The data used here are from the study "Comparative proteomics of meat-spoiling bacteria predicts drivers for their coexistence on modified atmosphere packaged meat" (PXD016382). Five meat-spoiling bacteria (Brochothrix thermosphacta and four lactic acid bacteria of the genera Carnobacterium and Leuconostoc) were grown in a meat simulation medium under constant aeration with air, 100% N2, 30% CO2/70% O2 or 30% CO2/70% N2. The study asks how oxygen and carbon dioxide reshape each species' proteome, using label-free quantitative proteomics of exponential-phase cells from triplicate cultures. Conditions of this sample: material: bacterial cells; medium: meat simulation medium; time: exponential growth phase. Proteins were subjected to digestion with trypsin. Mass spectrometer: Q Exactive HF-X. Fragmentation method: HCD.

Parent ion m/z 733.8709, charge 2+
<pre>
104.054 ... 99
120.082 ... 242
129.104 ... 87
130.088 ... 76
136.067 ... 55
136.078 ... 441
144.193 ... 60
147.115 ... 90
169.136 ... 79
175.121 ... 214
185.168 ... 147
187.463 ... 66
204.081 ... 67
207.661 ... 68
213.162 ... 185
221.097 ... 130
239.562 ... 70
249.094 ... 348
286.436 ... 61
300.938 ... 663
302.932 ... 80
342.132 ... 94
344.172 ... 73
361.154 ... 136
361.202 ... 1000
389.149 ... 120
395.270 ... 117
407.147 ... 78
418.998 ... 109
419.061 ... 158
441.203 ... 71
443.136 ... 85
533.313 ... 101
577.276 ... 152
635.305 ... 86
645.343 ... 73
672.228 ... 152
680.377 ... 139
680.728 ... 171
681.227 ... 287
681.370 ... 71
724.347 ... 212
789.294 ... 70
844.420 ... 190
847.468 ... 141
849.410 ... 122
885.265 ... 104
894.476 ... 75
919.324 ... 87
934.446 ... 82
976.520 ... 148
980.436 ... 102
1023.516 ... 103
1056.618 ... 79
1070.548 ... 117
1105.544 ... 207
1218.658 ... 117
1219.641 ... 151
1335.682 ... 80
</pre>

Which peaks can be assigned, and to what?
{"y1": 147.115, "y5": 635.305, "y7": 847.468, "y8": 976.520, "y9": 1105.544, "y10": 1218.658, "b2": 249.094, "y1-H2O": 129.104, "y1-NH3": 130.088, "b3-H2O": 344.172, "a2": 221.097, "M immonium": 104.054}

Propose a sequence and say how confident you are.
M(+15.99)TLEEIVEDMIK
Certainty: 99%

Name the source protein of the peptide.
Endolytic murein transglycosylase (mltG, A0A7Z8CXL3, Carnobacterium divergens), residues 225 to 236.

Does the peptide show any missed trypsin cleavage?
No missed cleavages.